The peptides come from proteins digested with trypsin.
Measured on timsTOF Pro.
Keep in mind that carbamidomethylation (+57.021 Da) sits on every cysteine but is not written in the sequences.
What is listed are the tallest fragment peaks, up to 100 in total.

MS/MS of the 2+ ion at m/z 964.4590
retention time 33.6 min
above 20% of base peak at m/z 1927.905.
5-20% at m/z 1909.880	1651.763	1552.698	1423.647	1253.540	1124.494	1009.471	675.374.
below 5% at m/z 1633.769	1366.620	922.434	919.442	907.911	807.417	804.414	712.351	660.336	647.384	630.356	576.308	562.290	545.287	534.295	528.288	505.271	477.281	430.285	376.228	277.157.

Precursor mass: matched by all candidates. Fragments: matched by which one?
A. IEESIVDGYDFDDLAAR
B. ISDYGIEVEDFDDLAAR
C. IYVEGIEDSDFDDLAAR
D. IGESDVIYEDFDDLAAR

Option C, IYVEGIEDSDFDDLAAR. Series b and y, matched ions: 4 for A, 4 for B, 18 for C and 4 for D.

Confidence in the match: near certain, 99%
Peak assignments:
- b2, 277.157
- b3, 376.228
- y4, 430.285
- b4, 505.271
- y5-NH3, 528.288
- a5, 534.295
- b5, 562.290
- a6, 647.384
- y6, 660.336
- b6, 675.374
- b7, 804.414
- y7, 807.417
- y16²⁺, 907.911
- b8, 919.442
- y8, 922.434
- y9, 1009.471
- y10, 1124.494
- y11, 1253.540
- y12, 1366.620
- y13, 1423.647
- y14, 1552.698
- y15-H2O, 1633.769
- y15, 1651.763
- parent, 1927.905